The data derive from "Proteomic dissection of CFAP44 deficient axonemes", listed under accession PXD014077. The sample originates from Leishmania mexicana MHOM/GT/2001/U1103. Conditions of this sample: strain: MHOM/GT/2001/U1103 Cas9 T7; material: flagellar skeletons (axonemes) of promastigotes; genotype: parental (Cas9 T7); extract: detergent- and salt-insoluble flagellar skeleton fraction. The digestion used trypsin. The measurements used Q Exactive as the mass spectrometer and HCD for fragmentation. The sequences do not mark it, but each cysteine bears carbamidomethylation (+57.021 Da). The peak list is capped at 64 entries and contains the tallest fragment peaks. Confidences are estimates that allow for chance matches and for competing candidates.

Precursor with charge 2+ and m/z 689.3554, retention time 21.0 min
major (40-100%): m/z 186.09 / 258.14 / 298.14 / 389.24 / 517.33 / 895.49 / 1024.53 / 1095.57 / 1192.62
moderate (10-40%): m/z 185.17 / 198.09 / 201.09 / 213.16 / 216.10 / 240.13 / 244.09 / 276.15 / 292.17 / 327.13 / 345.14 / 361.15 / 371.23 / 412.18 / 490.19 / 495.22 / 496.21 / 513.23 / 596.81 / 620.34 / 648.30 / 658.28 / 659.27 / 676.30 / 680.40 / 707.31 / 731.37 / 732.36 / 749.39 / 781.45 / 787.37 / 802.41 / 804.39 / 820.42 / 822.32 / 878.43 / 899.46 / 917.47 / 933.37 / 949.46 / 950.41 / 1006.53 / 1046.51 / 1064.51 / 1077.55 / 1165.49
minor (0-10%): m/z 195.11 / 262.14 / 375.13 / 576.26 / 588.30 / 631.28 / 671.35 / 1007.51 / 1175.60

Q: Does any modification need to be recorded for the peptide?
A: No.

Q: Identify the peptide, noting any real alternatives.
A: GQPAENTYKLEK [99%]

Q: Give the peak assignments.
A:
y2: 276.15
y3: 389.24
y4: 517.33
y5: 680.40
y6: 781.45
y7: 895.49
y8: 1024.53
y9: 1095.57
y10: 1192.62
y10++: 596.81
b2: 186.09
y2-H2O: 258.14
y3-H2O: 371.23
y8-H2O: 1006.53
y8-NH3: 1007.51
y9-H2O: 1077.55
y10-NH3: 1175.60
y10-NH3++: 588.30
int(NT-H2O): 198.09
int(AE): 201.09
int(NT): 216.10
int(EN): 244.09
int(YK): 292.17
int(PAE): 298.14
int(ENT-H2O): 327.13
int(ENT): 345.14
int(PAEN): 412.18
int(PAENT): 513.23
int(PAENTY): 676.30

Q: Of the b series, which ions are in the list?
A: b2.

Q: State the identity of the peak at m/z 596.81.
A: The ion y10++ accounts for m/z 596.81: the last 10 residues (PAENTYKLEK), charge 2+.

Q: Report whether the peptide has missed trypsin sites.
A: 1; cleavage was missed after K9.